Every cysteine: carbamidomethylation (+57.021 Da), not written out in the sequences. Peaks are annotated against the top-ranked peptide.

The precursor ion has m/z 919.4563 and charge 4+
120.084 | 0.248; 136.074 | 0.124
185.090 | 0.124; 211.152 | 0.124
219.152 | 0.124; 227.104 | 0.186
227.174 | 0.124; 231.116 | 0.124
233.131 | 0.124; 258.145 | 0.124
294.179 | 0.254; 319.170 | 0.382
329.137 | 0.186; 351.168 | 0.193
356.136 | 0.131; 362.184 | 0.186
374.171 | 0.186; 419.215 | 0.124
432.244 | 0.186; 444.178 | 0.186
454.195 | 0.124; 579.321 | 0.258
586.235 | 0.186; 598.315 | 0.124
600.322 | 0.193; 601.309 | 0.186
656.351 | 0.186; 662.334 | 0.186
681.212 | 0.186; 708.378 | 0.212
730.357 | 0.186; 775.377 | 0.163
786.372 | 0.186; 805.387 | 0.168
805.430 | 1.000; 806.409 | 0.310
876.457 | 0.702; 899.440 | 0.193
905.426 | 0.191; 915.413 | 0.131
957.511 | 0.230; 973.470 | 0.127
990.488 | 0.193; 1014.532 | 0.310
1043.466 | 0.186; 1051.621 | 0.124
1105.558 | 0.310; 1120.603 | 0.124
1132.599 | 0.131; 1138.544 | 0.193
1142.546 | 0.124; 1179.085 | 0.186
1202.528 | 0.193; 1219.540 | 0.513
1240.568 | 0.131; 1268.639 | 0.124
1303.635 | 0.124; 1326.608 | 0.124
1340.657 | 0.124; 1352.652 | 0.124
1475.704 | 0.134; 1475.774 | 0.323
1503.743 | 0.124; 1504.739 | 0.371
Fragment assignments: 319.170 = y3 +GSR, 579.321 = y5 +FI, 708.378 = y6 +E, 805.430 = y7 +P, 876.457 = y8 +A, 990.488 = y9 +N, 1303.635 = b11, 1503.743 = b13 +SL, 957.511 = b17 2+, 1014.532 = b18 2+ +N, 1179.085 = b21 2+ +VDD, 1138.544 = b31 3+, 973.470 = y9-NH3, 1202.528 = y11-NH3, 899.440 = b16-NH3 2+, 1475.704 = b27-NH3 2+, 219.152 = a2, 258.145 = int(IGS), 374.171 = int(PEF), 120.084 = imm. F
Ranking:
1) VFDLNGKERDESLPITVNVDDVNDNAPEFIGSR: 0.90
Chemical formula: C158H248N44O57; Calculated monoisotopic mass: 3673.7860 Da; Error: +2.7 ppm; Intensity explained: 40%; Cleavages seen: 12 of 32; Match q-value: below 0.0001; Observed mass: 3673.796 Da; Stretches of unproven order: V1-E11, S12-L13, P14-V17, V19-D21, V22-D24, F29-I30, S32-R33

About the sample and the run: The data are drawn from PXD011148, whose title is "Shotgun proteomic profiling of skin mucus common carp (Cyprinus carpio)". The specimen is from Cyprinus carpio. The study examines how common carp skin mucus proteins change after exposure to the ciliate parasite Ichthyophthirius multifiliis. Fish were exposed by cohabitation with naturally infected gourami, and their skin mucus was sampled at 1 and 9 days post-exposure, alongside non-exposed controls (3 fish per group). The sample: material: skin mucus; treatment: Ichthyophthirius multifiliis exposure by cohabitation; time: 9 days post-exposure; group: exposed 9 days. The digest was prepared with trypsin. Instrument of acquisition: TripleTOF 5600.